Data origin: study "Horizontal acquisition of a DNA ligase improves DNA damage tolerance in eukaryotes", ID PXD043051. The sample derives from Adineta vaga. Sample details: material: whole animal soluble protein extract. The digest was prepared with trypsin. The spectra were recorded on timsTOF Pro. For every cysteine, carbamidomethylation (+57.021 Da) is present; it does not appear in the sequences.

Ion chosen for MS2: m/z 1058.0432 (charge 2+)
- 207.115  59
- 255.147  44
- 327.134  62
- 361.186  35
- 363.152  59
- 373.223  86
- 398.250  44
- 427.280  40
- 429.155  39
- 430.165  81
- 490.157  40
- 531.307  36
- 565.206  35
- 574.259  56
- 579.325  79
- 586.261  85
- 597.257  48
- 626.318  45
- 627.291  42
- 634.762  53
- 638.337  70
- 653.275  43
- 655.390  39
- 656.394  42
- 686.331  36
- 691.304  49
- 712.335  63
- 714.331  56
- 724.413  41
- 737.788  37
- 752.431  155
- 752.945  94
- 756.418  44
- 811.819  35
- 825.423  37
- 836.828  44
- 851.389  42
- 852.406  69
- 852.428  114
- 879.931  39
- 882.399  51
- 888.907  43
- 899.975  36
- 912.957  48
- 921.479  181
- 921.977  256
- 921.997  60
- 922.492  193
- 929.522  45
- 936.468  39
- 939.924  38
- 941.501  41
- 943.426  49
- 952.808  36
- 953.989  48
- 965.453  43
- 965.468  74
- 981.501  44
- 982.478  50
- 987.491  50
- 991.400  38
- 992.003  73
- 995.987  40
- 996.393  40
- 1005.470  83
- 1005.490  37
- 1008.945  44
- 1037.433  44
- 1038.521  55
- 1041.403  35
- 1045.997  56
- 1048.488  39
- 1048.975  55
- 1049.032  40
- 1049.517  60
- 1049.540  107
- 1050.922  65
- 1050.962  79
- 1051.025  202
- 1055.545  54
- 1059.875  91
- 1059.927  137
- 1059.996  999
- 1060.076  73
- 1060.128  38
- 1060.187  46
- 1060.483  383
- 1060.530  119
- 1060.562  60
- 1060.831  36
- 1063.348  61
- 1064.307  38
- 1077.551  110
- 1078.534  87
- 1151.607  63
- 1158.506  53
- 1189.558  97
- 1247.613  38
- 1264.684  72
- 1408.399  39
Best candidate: ICPNTQHIISVSADGSIFR
Reliability: 90%
Molecular formula: C91H147N27O29S
Calculated mass: 2114.0579 Da
Precursor error: +6.6 ppm
Share of listed intensity explained: 19%
Bond coverage: 8 of 18
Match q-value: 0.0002
Precursor neutral mass: 2114.072 Da
Order not shown by the fragments: I1-C2, P3-T5, S10-V11, S12-D14, G15-R19
Annotation:
m/z 921.977: y17^2 M+1
m/z 921.479: y17^2
m/z 1060.530: b9-NH3
m/z 852.428: y8
m/z 1077.551: b9
m/z 586.261: b5
m/z 579.325: y5
m/z 1264.684: y12
m/z 1151.607: y11
m/z 1049.517: precursor-NH3^2
m/z 714.331: b6
m/z 1038.521: y10
m/z 912.957: y17-NH3^2
m/z 851.389: b7
m/z 1049.032: precursor-H2O^2
m/z 686.331: a6